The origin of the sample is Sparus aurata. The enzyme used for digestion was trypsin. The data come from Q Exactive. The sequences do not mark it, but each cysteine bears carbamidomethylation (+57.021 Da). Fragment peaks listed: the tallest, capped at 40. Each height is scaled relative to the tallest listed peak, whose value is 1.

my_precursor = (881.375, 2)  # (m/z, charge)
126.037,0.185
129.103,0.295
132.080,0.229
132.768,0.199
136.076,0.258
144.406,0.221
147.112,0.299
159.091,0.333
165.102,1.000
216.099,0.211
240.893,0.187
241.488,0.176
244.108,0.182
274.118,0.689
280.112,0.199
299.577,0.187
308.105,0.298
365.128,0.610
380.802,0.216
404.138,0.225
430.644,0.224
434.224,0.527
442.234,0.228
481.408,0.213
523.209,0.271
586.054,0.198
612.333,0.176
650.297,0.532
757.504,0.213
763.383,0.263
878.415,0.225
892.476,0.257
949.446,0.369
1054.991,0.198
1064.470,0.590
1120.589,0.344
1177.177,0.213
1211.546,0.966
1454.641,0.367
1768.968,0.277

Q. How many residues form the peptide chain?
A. 15 residues long.

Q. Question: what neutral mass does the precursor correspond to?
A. Using (m/z − 1.00728) × 2, the mass is 1760.735 Da.

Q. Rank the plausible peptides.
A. FCGWFDADLSETGEK
Certainty: 0.99
Other candidates: n/a

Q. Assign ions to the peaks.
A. 129.10 is y_1-H2O+, 147.11 is y_1+, 159.09 is imm(W), 244.11 is internal GW, 280.11 is a_2+, 308.11 is b_2+, 365.13 is b_3+, 404.14 is internal CGW, 434.22 is y_4+, 650.30 is y_6+, 763.38 is y_7+, 878.42 is y_8+, 949.45 is y_9+, 1064.47 is y_10+, 1211.55 is y_11+, 1454.64 is y_13+

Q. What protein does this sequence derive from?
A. Phosphoglycerate mutase (LOC115596456, A0A671YQM0), residues 22 to 36.

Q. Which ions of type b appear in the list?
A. b2 and b3.

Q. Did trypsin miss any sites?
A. There are none.

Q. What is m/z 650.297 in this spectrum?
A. The ion y_6+ accounts for m/z 650.297: the last 6 residues (SETGEK), charge 1+.